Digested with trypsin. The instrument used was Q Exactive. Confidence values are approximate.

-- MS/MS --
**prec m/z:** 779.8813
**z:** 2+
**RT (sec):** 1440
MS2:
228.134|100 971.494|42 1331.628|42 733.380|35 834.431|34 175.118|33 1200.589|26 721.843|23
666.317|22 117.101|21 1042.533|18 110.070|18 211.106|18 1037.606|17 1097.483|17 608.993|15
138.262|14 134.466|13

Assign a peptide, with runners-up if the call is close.
VQMSAAHTSTQLER (99%)

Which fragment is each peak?
228.134 [b2], 971.494 [y8], 1331.628 [y12], 733.380 [y6], 834.431 [y7], 175.118 [y1], 1200.589 [y11], 721.843 [y13-NH3^2], 666.317 [y12^2], 1042.533 [y9], 110.070 [immonium H], 211.106 [b2-NH3]